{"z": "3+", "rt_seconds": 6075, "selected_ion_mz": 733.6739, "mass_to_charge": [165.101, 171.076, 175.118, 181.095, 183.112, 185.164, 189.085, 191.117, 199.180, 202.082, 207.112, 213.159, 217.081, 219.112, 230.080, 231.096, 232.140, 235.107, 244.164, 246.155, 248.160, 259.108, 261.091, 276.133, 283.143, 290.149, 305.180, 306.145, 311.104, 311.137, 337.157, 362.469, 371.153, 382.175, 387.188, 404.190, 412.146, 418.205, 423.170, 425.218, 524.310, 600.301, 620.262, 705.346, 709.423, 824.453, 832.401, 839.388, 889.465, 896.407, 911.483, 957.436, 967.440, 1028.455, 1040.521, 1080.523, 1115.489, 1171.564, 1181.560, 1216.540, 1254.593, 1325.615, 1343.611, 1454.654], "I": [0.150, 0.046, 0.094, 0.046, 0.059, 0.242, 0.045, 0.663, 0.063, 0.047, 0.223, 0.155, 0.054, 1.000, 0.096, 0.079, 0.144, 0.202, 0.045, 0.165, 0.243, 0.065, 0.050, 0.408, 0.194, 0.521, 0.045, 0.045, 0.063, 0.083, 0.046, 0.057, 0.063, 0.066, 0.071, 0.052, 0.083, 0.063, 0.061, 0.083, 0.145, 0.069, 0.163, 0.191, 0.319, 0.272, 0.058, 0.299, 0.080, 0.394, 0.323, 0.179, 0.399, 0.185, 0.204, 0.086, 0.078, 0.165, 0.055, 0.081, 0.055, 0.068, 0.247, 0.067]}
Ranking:
1. FAAYFQQGDMESN[Deamidated]GKYITK | 0.99
Mods: deamidation on N13; Chemical formula: C99H143N23O32S; Matched intensity: 55%; Cleavages seen: 10 of 18; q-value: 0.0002; Source protein: Glucose-6-phosphate isomerase (Gpi, P06745); Protein positions: 348-366; Species: Mus musculus
Peaks accounted for: 189.085 = ES-CO internal | 191.117 = a2 | 207.112 = AY-CO internal | 217.081 = ES internal | 219.112 = b2 | 235.107 = AY internal | 248.160 = y2 | 261.091 = ME internal | 276.133 = FQ internal | 283.143 = YF-CO internal | 290.149 = b3 | 306.145 = AAY internal | 311.137 = YF internal | 382.175 = AYF internal | 404.190 = FQQ internal | 524.310 = y4 | 709.423 = y6 | 824.453 = y7 | 911.483 = y8 | 1040.521 = y9 | 1171.564 = y10 | 1343.611 = y12 | 1454.654 = y13-NH3

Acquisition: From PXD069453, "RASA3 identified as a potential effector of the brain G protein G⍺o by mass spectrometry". Derived from Mus musculus. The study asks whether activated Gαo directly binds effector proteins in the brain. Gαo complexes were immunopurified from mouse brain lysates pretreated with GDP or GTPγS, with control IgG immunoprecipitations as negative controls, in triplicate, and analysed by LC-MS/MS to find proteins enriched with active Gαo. Recorded for this sample: material: whole brain lysate immunoprecipitate; treatment: anti-Gαo IP, GDP; dose: 100 µM nucleotide; extract: gel plug in-gel tryptic digest. Digestion of the proteins employed trypsin. Spectra were acquired on Q Exactive Plus.